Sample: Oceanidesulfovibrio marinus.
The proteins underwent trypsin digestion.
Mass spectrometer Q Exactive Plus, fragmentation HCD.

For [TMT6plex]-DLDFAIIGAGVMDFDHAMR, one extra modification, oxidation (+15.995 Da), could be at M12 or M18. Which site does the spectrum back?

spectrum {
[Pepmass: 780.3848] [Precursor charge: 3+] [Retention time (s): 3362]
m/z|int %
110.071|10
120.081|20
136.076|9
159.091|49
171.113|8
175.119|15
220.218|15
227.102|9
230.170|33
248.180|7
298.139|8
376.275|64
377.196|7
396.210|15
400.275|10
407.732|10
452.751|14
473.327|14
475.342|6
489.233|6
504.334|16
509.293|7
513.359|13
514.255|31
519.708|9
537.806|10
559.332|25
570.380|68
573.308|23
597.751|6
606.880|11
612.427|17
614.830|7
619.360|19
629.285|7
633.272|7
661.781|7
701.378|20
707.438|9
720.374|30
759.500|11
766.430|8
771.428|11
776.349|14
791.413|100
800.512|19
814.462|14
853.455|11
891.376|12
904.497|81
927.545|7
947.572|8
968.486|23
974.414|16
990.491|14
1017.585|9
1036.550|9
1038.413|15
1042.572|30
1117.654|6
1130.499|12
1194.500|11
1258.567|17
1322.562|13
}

Agreement with y_4 at 514.255, y_6 at 776.349 and y_7 at 891.376 is found for M12 but not for M18. The site is M12, and the peptide is written [TMT6plex]-DLDFAIIGAGVM[Oxidation]DFDHAMR.

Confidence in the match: firm
Annotated peaks: imm(H) = 110.071, imm(F) = 120.081, y_1 = 175.119, cleaved tag = 230.170, y_3 = 377.196, y_4 = 514.255, y_8^2 = 519.708, b_3 = 573.308, y_10^2 = 597.751, y_5 = 629.285, y_11^2 = 633.272, y_12^2 = 661.781, b_4 = 720.374, y_6 = 776.349, b_5 = 791.413, y_7 = 891.376, b_6 = 904.497, y_8-64 = 974.414, b_7 = 1017.585, y_8 = 1038.413, y_10-64 = 1130.499, y_10 = 1194.500, y_12-64 = 1258.567, y_12 = 1322.562
Probably co-isolated: [TMT6plex]-GILVFPEVVK[TMT6plex] (2+, m/z 780.00): y_1 = 376.275, b_2 = 400.275, y_2 = 475.342, b_3 = 513.359, b_4 = 612.427, b_5 = 759.500, y_5 = 800.512, y_6 = 947.572